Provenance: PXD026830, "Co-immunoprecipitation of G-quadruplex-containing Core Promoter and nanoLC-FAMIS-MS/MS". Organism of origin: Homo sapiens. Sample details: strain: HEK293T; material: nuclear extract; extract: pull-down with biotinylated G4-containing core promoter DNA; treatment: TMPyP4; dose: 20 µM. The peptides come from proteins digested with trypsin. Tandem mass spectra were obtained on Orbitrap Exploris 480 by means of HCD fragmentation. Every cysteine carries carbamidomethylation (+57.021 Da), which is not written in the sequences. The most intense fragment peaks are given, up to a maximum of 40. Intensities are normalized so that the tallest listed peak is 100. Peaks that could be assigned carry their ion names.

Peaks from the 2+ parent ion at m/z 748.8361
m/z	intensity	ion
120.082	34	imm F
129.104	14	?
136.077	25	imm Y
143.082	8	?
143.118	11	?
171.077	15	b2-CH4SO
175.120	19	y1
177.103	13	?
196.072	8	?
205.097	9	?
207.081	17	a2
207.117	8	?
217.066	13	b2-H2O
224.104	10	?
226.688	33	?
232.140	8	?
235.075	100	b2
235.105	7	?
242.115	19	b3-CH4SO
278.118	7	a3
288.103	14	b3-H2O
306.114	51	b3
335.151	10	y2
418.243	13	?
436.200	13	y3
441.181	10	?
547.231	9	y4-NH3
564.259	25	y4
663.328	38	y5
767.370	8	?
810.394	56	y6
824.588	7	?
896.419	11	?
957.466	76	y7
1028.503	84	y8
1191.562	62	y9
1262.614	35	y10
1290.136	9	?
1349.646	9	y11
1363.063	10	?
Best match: M[+15.9949]SAYAFFVQTCR (0.99)
Molecular formula: C66H97N17O19S2
Monoisotopic mass: 1495.6588 Da
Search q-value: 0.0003
Protein match: High mobility group protein B3 (HMGB3, O15347)